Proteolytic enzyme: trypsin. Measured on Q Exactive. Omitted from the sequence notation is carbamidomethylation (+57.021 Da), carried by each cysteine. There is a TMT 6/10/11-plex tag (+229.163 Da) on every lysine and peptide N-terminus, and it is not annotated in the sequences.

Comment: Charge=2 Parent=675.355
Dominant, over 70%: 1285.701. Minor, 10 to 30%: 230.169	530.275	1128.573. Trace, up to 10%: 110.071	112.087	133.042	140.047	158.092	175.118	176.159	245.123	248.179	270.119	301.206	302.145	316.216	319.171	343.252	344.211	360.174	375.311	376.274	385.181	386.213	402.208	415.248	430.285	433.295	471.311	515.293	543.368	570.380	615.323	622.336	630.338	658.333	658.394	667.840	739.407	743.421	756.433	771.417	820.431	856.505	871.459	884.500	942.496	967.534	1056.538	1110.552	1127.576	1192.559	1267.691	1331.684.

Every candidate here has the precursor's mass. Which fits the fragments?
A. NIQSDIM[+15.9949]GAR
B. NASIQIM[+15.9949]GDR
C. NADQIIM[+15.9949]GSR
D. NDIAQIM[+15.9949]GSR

Candidate C. b and y ions that find a matching peak: 2 for A, 5 for B, 9 for C and 5 for D.

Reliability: almost certain, 99%
Annotated peaks: 112.087 -> R-NH3 immonium | 158.092 -> y1-NH3 | 175.118 -> y1 | 230.169 -> whole tag | 245.123 -> y2-NH3 | 302.145 -> y3-NH3 | 316.216 -> a1 | 319.171 -> y3 | 344.211 -> b1 | 402.208 -> y7-NH3^2 | 415.248 -> b2 | 515.293 -> y5-CH4SO | 530.275 -> b3 | 630.338 -> a4 | 658.333 -> b4 | 743.421 -> a5 | 756.433 -> y7-CH4SO | 771.417 -> b5 | 820.431 -> y7 | 856.505 -> a6 | 871.459 -> y8-CH4SO | 884.500 -> b6 | 942.496 -> y9-CH4SO | 967.534 -> b7-CH4SO